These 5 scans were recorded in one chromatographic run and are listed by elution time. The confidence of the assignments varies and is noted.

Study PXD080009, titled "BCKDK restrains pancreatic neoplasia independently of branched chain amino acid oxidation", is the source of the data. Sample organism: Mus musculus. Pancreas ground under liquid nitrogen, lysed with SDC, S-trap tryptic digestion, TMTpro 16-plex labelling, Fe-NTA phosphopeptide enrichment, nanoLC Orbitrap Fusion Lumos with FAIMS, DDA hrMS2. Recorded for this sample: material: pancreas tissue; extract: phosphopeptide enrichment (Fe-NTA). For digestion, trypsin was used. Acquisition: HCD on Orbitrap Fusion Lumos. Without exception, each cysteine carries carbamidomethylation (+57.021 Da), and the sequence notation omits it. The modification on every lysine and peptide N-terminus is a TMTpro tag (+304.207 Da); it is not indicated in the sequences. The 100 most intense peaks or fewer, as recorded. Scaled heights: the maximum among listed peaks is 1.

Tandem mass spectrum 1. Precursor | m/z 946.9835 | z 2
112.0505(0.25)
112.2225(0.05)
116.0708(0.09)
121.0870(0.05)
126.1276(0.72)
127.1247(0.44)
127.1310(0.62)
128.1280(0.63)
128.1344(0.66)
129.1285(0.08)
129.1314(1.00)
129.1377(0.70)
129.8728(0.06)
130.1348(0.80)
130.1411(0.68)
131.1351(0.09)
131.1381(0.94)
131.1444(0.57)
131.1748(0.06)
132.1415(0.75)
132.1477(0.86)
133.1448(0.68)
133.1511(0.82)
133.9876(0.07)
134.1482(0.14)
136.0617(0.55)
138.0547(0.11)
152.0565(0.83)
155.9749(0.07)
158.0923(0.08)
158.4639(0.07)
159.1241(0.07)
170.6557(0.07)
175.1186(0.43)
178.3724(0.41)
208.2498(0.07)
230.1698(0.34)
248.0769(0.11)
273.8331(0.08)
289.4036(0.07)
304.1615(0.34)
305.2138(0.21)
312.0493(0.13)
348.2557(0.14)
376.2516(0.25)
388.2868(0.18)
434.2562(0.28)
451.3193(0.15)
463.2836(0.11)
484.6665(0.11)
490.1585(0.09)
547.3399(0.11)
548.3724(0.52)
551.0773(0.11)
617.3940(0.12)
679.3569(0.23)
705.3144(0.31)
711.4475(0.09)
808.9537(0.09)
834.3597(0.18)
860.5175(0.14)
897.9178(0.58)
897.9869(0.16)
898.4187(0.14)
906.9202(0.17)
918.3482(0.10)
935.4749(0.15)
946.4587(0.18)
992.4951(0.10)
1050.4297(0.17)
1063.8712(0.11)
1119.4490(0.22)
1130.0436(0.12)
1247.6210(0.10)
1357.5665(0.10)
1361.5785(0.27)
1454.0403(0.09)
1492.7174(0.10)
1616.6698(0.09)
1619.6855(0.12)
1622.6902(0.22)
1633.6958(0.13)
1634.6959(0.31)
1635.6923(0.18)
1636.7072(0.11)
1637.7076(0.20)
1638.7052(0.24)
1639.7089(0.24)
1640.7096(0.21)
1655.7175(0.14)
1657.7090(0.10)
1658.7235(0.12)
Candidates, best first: {"ASSEGAQGSVS[Phospho]PK": 0.98}
Fragment annotation:
- 126.1276: reporter ion
- 127.1247: reporter ion
- 127.1310: reporter ion
- 128.1280: reporter ion
- 128.1344: reporter ion
- 129.1285: reporter ion
- 129.1314: reporter ion
- 129.1377: reporter ion
- 130.1348: reporter ion
- 130.1411: reporter ion
- 131.1351: reporter ion
- 131.1381: reporter ion
- 131.1444: reporter ion
- 132.1415: reporter ion
- 132.1477: reporter ion
- 133.1448: reporter ion
- 133.1511: reporter ion
- 134.1482: reporter ion
- 305.2138: tag ion
- 348.2557: a1
- 376.2516: b1
- 451.3193: y1
- 463.2836: b2
- 548.3724: y2
- 617.3940: y3-98
- 679.3569: b4
- 860.5175: y6-98
- 897.9869: prec-98^2
- 935.4749: b7
- 992.4951: b8
- 1247.6210: b11-98

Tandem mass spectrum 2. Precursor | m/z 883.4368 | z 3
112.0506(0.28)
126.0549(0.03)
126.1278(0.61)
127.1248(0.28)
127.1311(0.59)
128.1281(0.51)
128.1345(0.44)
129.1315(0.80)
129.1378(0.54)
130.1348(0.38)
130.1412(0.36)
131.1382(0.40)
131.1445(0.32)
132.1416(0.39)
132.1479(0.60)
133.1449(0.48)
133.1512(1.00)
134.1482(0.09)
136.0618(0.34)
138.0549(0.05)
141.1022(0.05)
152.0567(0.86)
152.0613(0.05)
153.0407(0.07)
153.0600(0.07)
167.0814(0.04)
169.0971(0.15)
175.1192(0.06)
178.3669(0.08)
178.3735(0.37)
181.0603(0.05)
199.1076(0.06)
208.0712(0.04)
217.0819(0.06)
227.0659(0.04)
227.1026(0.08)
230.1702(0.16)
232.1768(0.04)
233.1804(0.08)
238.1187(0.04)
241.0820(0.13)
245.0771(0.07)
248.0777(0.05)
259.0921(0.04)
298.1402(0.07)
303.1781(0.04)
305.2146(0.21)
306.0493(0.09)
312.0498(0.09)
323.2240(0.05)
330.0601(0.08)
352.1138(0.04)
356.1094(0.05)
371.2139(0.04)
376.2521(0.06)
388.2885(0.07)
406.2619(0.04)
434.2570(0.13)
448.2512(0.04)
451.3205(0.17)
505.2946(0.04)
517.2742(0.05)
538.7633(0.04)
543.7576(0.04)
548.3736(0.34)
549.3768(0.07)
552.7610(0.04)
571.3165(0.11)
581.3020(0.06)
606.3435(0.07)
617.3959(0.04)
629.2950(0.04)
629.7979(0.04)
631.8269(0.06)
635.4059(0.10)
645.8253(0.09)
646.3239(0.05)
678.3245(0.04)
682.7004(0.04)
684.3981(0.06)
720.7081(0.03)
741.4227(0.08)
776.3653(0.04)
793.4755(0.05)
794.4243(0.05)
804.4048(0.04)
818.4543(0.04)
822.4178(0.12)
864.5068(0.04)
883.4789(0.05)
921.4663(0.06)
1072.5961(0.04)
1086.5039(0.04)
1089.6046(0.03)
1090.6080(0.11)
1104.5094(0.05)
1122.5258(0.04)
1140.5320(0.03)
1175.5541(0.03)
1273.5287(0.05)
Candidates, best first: {"AETSES[Phospho]SGSAPAVPEASASPK": 0.50, "AETSESS[Phospho]GSAPAVPEASASPK": 0.45, "AETSESSGS[Phospho]APAVPEASASPK": 0.05}
Fragment annotation, taking the likeliest candidate:
- 126.1278: reporter ion
- 127.1248: reporter ion
- 127.1311: reporter ion
- 128.1281: reporter ion
- 128.1345: reporter ion
- 129.1315: reporter ion
- 129.1378: reporter ion
- 130.1348: reporter ion
- 130.1412: reporter ion
- 131.1382: reporter ion
- 131.1445: reporter ion
- 132.1416: reporter ion
- 132.1479: reporter ion
- 133.1449: reporter ion
- 133.1512: reporter ion
- 134.1482: reporter ion
- 305.2146: tag ion
- 376.2521: b1
- 451.3205: y1
- 505.2946: b2
- 548.3736: y2
- 549.3768: y2 13C
- 606.3435: b3
- 617.3959: y3-18
- 635.4059: y3
- 793.4755: y5
- 794.4243: a5
- 804.4048: b5-18
- 822.4178: b5
- 864.5068: y6
- 1072.5961: y8-18
- 1090.6080: y8
- 1122.5258: b9-98
- 1273.5287: b10-18

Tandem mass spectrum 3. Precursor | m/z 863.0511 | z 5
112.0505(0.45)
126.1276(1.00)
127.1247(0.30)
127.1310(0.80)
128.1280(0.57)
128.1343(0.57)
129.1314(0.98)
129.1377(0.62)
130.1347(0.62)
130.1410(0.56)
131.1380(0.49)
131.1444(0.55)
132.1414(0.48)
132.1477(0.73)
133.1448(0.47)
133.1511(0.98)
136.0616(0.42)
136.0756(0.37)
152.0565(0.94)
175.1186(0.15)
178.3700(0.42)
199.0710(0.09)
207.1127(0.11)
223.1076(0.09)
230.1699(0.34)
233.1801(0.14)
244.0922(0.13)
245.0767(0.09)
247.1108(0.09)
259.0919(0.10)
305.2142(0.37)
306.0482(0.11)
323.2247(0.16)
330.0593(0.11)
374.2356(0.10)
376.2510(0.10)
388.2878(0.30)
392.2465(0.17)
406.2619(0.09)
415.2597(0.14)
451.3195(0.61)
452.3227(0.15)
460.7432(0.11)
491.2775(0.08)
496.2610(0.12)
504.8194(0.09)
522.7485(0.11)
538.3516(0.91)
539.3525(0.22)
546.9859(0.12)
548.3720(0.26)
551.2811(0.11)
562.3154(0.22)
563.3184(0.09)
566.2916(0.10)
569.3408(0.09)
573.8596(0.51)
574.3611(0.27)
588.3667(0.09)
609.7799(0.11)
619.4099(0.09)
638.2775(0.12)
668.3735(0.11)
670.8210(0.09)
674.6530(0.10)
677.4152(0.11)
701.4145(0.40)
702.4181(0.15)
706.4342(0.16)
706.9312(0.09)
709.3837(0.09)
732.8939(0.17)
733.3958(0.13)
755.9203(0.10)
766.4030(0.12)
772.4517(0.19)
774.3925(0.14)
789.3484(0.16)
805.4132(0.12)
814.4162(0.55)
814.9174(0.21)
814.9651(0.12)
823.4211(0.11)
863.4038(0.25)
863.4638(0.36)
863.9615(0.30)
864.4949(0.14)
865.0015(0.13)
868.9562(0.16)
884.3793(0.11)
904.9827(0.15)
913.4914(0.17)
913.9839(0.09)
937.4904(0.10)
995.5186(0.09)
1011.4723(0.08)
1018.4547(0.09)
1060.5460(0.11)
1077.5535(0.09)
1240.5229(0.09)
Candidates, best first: {"SPVGKS[Phospho]PPATGSAYGSSQKEESAASGGAAYSK": 0.90}
Fragment annotation:
- 126.1276: reporter ion
- 127.1247: reporter ion
- 127.1310: reporter ion
- 128.1280: reporter ion
- 128.1343: reporter ion
- 129.1314: reporter ion
- 129.1377: reporter ion
- 130.1347: reporter ion
- 130.1410: reporter ion
- 131.1380: reporter ion
- 131.1444: reporter ion
- 132.1414: reporter ion
- 132.1477: reporter ion
- 133.1448: reporter ion
- 133.1511: reporter ion
- 136.0756: imm(Y)
- 305.2142: tag ion
- 392.2465: b1
- 451.3195: y1
- 452.3227: y1 13C
- 538.3516: y2
- 539.3525: y2 13C
- 573.8596: b6-98^2
- 574.3611: b6-98^2 13C
- 588.3667: b3
- 701.4145: y3
- 702.4181: y3 13C
- 706.4342: b9-98^2
- 706.9312: b9-98^2 13C
- 772.4517: y4
- 868.9562: b12-18^2
- 904.9827: b13-17^2
- 913.4914: b13^2

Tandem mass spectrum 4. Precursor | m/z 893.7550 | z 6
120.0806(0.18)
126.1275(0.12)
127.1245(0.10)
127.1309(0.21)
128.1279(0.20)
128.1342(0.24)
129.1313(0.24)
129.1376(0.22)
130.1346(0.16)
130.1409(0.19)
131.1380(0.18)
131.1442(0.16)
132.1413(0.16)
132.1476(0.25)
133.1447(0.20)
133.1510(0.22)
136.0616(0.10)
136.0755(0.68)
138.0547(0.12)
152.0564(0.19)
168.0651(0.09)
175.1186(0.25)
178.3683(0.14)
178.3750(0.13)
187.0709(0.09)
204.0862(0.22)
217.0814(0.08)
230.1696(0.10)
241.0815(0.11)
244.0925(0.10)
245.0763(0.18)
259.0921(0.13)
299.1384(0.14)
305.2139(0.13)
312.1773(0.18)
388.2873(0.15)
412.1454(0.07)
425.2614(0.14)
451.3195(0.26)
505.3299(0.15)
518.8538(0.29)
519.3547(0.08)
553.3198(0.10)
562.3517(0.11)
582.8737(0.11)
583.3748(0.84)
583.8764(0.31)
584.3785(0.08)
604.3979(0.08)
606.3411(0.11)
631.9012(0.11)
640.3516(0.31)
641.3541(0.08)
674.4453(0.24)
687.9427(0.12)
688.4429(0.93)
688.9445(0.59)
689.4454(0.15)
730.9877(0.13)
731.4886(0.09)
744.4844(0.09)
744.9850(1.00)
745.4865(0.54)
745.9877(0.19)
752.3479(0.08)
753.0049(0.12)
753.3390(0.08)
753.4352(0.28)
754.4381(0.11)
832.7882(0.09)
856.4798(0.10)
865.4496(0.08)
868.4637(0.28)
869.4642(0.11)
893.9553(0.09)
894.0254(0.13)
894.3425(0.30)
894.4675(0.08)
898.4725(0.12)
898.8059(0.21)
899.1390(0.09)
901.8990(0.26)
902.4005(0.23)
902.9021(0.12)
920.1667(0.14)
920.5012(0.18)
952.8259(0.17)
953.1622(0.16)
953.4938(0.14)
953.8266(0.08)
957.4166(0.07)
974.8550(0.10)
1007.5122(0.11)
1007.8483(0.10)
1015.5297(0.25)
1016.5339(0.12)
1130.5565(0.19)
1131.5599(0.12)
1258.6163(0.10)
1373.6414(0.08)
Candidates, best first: {"TVVKEPLLPPDDDTRDNVY[Phospho]YYDEEGGGEEDQDFDLSQLHR": 0.30, "TVVKEPLLPPDDDTRDNVYYY[Phospho]DEEGGGEEDQDFDLSQLHR": 0.30, "TVVKEPLLPPDDDTRDNVYY[Phospho]YDEEGGGEEDQDFDLSQLHR": 0.25, "TVVKEPLLPPDDDT[Phospho]RDNVYYYDEEGGGEEDQDFDLSQLHR": 0.15}
Fragment annotation, taking the likeliest candidate:
- 120.0806: imm(F)
- 126.1275: reporter ion
- 127.1245: reporter ion
- 127.1309: reporter ion
- 128.1279: reporter ion
- 128.1342: reporter ion
- 129.1313: reporter ion
- 129.1376: reporter ion
- 130.1346: reporter ion
- 130.1409: reporter ion
- 131.1380: reporter ion
- 131.1442: reporter ion
- 132.1413: reporter ion
- 132.1476: reporter ion
- 133.1447: reporter ion
- 133.1510: reporter ion
- 136.0755: imm(Y)
- 175.1186: y1
- 187.0709: int(EG)
- 217.0814: int(DT)
- 241.0815: int(EE-18)
- 244.0925: int(DQ)
- 245.0763: int(DE)
- 259.0921: int(EE)
- 305.2139: tag ion
- 312.1773: y2
- 425.2614: y3
- 505.3299: b2
- 518.8538: b4^2
- 519.3547: b4^2 13C
- 553.3198: y4
- 562.3517: int(KE)
- 583.3748: b5^2
- 583.8764: b5^2 13C
- 584.3785: b5^2 13C2
- 604.3979: b3
- 631.9012: b6^2
- 640.3516: y5
- 641.3541: y5 13C
- 688.4429: b7^2
- 688.9445: b7^2 13C
- 689.4454: b7^2 13C2
- 744.9850: b8^2
- 745.4865: b8^2 13C
- 745.9877: b8^2 13C2
- 753.4352: y6
- 754.4381: y6 13C
- 868.4637: y7
- 869.4642: y7 13C
- 901.8990: y16^2
- 902.4005: y16^2 13C
- 902.9021: y16^2 13C2
- 952.8259: b19^3
- 953.1622: b19^3 13C
- 953.4938: b19^3 13C2
- 953.8266: b19^3 13C3
- 957.4166: y17-18^2
- 1015.5297: y8
- 1016.5339: y8 13C
- 1130.5565: y9
- 1131.5599: y9 13C
- 1258.6163: y10
- 1373.6414: y11

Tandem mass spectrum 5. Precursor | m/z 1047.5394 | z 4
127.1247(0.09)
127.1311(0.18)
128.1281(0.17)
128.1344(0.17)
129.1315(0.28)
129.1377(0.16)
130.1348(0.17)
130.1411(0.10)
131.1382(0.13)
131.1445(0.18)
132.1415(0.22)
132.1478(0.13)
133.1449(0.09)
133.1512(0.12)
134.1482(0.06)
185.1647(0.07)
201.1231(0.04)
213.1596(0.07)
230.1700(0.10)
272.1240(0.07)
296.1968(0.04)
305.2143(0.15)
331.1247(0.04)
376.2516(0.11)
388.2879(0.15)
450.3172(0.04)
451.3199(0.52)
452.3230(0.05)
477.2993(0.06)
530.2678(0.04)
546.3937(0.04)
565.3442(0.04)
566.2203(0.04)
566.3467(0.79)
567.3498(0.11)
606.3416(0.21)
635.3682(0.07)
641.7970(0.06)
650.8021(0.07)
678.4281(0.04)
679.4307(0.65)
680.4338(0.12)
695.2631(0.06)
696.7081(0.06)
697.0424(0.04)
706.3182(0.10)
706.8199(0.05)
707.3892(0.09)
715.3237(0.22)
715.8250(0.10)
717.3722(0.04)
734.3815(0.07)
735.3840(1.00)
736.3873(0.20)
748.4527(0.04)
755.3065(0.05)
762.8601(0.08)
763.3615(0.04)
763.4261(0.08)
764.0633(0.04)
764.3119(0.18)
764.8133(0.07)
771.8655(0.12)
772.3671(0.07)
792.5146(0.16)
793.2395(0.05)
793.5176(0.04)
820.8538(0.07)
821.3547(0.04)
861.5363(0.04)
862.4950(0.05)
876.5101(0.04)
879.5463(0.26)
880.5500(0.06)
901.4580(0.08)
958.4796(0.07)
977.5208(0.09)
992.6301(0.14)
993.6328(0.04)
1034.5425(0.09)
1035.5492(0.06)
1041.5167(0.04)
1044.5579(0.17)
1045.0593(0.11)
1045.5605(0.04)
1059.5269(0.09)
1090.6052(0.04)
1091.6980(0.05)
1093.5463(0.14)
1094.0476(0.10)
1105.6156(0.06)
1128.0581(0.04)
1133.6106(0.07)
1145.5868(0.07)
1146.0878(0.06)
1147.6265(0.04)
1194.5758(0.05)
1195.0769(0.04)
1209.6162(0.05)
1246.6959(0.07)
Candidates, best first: {"ATEEPS[Phospho]GTGS[Phospho]DELIKSDQVNGVLVLSLLDK": 0.95}
Fragment annotation:
- 127.1247: reporter ion
- 127.1311: reporter ion
- 128.1281: reporter ion
- 128.1344: reporter ion
- 129.1315: reporter ion
- 129.1377: reporter ion
- 130.1348: reporter ion
- 130.1411: reporter ion
- 131.1382: reporter ion
- 131.1445: reporter ion
- 132.1415: reporter ion
- 132.1478: reporter ion
- 133.1449: reporter ion
- 133.1512: reporter ion
- 134.1482: reporter ion
- 185.1647: int(VL-28)
- 201.1231: int(LS)
- 213.1596: int(VL)
- 305.2143: tag ion
- 331.1247: int(SDQ)
- 376.2516: b1
- 451.3199: y1
- 452.3230: y1 13C
- 477.2993: b2
- 546.3937: int(IK)
- 566.3467: y2
- 567.3498: y2 13C
- 606.3416: b3
- 635.3682: int(KSD)
- 679.4307: y3
- 680.4338: y3 13C
- 707.3892: a4
- 717.3722: b4-18
- 735.3840: b4
- 736.3873: b4 13C
- 748.4527: int(IKSD)
- 763.4261: int(KSDQ)
- 792.5146: y4
- 793.5176: y4 13C
- 861.5363: y5-18
- 879.5463: y5
- 880.5500: y5 13C
- 901.4580: b6-98
- 958.4796: b7-98
- 992.6301: y6
- 993.6328: y6 13C
- 1059.5269: b8-98
- 1091.6980: y7
- 1093.5463: b15-98^2
- 1094.0476: b15-98^2 13C
- 1194.5758: b17-98^2
- 1195.0769: b17-98^2 13C